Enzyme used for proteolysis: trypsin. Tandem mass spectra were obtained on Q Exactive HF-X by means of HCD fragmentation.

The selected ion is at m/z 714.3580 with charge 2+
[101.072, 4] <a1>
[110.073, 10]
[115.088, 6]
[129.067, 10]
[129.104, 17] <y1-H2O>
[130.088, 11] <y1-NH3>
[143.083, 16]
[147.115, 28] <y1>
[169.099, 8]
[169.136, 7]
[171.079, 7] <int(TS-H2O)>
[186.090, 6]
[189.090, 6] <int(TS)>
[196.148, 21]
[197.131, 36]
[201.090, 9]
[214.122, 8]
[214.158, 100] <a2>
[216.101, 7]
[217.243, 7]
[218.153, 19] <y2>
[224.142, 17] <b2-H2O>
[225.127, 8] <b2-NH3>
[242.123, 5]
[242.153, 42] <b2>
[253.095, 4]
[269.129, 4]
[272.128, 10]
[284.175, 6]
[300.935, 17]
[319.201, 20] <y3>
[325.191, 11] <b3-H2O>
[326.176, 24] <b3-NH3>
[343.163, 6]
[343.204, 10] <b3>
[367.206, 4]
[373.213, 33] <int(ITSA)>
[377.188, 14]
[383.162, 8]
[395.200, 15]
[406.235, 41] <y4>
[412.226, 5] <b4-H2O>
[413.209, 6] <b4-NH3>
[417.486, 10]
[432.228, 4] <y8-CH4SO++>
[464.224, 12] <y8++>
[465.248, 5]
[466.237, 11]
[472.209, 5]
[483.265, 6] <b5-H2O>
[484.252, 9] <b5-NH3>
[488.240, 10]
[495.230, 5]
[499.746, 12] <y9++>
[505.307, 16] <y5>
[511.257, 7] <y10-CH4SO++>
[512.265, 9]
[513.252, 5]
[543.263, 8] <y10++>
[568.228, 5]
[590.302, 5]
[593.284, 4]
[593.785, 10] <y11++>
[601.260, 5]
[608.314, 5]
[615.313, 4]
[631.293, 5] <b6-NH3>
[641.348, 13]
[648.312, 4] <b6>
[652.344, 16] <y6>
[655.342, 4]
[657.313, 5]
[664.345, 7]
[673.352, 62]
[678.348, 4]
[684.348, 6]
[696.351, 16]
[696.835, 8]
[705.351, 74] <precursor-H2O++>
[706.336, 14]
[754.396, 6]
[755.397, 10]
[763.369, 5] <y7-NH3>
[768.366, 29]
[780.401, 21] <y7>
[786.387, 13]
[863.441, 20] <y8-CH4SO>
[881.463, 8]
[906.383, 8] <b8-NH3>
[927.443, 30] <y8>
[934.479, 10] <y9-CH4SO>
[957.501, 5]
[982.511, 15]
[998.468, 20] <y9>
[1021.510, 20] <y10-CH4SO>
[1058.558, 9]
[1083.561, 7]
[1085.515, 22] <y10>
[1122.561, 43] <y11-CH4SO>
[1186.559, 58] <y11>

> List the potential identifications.
QITSAM(+15.99)QM(+15.99)VSTAK
Est. probability: 99%

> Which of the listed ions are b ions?
b2, b3 and b6.